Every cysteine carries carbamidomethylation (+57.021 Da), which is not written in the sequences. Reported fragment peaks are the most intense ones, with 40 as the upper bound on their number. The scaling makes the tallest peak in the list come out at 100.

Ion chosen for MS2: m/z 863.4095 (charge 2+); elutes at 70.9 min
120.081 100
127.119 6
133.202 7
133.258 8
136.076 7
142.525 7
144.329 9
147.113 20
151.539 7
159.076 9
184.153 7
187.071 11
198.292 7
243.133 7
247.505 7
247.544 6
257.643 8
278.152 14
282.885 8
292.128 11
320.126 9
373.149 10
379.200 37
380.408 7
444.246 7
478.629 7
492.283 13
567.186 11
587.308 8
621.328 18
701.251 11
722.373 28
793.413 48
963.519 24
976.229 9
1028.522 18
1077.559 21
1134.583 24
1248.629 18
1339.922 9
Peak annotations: 120.081 F immonium, 793.413 y7, 379.200 y3, 722.373 y6, 1134.583 y11, 963.519 y9, 1077.559 y10, 147.113 y1, 1248.629 y12, 621.328 y5, 278.152 y2, 492.283 y4, 187.071 b2, 292.128 internal FGS, 373.149 b4-H2O, 320.126 internal DFG, 159.076 a2, 243.133 internal EI
Hits:
1. ADFGSNGNVAATEITMK	99%
Chemical formula: C72H116N20O27S; Share of listed intensity explained: 70%; Backbone bonds with an ion: 12 of 16; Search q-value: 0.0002; Species: Sparus aurata

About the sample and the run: Sample: Sparus aurata. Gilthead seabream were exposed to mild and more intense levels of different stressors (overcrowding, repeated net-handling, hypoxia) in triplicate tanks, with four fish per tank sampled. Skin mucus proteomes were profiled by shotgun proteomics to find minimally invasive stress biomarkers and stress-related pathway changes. The sample: material: skin mucus; treatment: hypoxia. The peptides result from digestion with trypsin. Note that the instrument was Q Exactive.